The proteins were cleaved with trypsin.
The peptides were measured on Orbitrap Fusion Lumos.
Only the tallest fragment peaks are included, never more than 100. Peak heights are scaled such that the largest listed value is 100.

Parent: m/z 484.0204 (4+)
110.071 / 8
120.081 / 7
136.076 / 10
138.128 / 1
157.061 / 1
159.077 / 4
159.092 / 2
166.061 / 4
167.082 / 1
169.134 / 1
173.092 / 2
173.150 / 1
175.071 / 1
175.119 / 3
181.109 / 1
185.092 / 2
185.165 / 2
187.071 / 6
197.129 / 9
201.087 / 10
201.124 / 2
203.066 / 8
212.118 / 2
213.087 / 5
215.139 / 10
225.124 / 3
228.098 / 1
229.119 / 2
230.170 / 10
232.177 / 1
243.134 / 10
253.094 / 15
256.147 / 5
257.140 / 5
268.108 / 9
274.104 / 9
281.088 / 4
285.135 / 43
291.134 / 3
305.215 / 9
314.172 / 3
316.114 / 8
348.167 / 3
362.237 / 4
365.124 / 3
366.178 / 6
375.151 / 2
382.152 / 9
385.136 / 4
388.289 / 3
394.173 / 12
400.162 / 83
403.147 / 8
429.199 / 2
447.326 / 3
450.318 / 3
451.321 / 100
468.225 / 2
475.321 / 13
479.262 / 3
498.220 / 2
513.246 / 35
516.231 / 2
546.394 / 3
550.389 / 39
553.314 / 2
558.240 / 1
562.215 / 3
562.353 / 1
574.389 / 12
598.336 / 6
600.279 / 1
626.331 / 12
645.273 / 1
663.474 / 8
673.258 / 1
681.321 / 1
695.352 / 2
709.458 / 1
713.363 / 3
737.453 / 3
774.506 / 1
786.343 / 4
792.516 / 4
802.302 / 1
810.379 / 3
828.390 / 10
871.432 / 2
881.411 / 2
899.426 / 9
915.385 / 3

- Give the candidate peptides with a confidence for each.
  FHDIISDAEIEIVK(+304.21) 99%

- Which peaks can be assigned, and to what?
  451.321 y1+, 400.162 b3+, 285.135 b2+, 550.389 y2+, 513.246 b4+, 253.094 internal HD, 626.331 b5+, 201.087 internal AE, 828.390 b7+, 215.139 internal EI-CO, 243.134 internal EI, 899.426 b8+, 305.215 intact tag, 382.152 b3-H2O+, 274.104 internal SDA, 403.147 internal SDAE, 110.071 imm. H, 203.066 internal SD, 663.474 y3+, 316.114 internal DAE, 120.081 imm. F, 598.336 a5+, 366.178 internal HDI, 187.071 internal DA, 257.140 a2+, 159.077 internal DA-CO, 792.516 y4+, 314.172 internal AEI, 225.124 internal EI-H2O, 479.262 internal HDII, 713.363 b6+, 810.379 b7-H2O+, 173.092 internal AE-CO, 881.411 b8-H2O+, 695.352 b6-H2O+, 201.124 internal IS, 871.432 a8+, 429.199 internal DAEI, 229.119 internal DI, 774.506 y4-H2O+, 175.071 internal SD-CO

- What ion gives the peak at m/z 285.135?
  Ion: b2+. m/z: 285.135. Corresponds to the first 2 residues (FH), charge 1+.

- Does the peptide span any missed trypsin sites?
  No missed sites.

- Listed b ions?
  b2, b3, b4, b5, b6, b7 and b8.